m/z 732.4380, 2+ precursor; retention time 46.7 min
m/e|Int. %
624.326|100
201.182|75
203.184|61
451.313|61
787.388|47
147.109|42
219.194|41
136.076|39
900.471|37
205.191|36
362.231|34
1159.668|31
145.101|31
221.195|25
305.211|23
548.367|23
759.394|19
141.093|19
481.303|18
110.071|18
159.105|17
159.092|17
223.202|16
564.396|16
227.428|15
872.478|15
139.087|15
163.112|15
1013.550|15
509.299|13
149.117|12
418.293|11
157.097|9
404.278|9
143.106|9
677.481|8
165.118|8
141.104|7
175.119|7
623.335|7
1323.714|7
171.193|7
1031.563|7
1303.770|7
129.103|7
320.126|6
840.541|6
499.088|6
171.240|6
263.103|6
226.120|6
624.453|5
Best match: (itraq8)-GFDYLLK(itraq8) [0.99]
Mods: an iTRAQ 8-plex tag on the N-terminus and an iTRAQ 8-plex tag on K7 | Molecular formula: C56[13C]14H110N14[15N]2O17 | Calculated mass: 1462.8645 Da | Intensity explained: 41% | Bonds covered: 6 of 6 | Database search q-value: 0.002 | Observed mass: 1462.861 Da | Stretches of unproven order: none
Peaks accounted for: 136.08 is immonium Y | 305.21 is cleaved tag | 362.23 is b1+ | 451.31 is y1+ | 481.30 is a2+ | 509.30 is b2+ | 564.40 is y2+ | 624.33 is b3+ | 677.48 is y3+ | 759.39 is a4+ | 787.39 is b4+ | 840.54 is y4+ | 872.48 is a5+ | 900.47 is b5+ | 1013.55 is b6+

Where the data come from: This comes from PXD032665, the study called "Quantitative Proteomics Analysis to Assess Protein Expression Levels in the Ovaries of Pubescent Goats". The sample originates from Capra hircus. Ovarian proteins extracted, trypsin digested, iTRAQ labelled and pooled; Easy-nLC 1200 C18 nano-LC (60 min gradient) coupled to Orbitrap Exploris 480, nano-ESI positive, data-dependent acquisition with HCD. The sample: strain: Anhui white goat; material: ovary; itraq mix: prepubertal and pubertal ovaries. Digestion was done with trypsin.